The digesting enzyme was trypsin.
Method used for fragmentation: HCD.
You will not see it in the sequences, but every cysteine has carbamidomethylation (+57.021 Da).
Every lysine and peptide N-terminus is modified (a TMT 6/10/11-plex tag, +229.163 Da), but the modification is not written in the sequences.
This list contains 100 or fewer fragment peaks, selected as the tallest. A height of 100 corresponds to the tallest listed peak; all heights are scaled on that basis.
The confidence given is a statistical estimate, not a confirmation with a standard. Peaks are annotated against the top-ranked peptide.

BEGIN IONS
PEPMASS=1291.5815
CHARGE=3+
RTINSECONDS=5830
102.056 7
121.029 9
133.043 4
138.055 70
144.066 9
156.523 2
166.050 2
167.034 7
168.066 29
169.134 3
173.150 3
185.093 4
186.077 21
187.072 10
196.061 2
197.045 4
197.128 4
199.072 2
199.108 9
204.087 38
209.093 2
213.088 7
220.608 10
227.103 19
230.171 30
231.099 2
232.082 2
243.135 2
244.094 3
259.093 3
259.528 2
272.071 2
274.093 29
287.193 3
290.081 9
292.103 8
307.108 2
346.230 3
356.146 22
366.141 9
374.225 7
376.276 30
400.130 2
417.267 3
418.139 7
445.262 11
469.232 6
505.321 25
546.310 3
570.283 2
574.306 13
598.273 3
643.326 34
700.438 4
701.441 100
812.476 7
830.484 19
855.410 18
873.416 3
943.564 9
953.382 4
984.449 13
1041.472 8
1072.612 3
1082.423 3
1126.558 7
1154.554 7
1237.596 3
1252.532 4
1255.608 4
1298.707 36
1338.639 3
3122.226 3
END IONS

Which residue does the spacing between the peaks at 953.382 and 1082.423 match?
Here the gap is 129.041, a match for glutamate (E) with its residue mass of 129.043.

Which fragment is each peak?
376.276 y1, 505.321 y2, 701.441 y4, 830.484 y5, 943.564 y6, 1072.612 y7, 1298.707 y9, 287.193 b1, 374.225 b2, 445.262 b3, 574.306 b4, 953.382 b7, 1082.423 b8, 1252.532 b10, 812.476 y5-H2O, 643.326 b5-H3PO4, 855.410 b7-H3PO4, 984.449 b8-H3PO4, 1041.472 b9-H3PO4, 1154.554 b10-H3PO4, 1255.608 b11-H3PO4, 346.230 a2, 417.267 a3, 546.310 a4, 169.134 internal PV-CO, 185.093 internal PD-CO, 187.072 internal EG, 197.128 internal PV, 199.108 internal TP, 209.093 internal PE-H2O, 213.088 internal PD, 227.103 internal PE, 231.099 internal TE, 243.135 internal EL, 244.094 internal GEG, 259.093 internal EE, 272.071 internal EC-H2O, 290.081 internal EC, 356.146 internal PEE, 400.130 internal CEQ-H2O, 418.139 internal CEQ, 469.232 internal PEEL, 598.273 internal PEELE, 102.056 imm(E), 133.043 imm(C(cam)), 230.171 whole tag

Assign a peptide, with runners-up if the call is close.
GSAES[Phospho]PDEGITTTEGEGECEQTPEELEPVEK, almost certain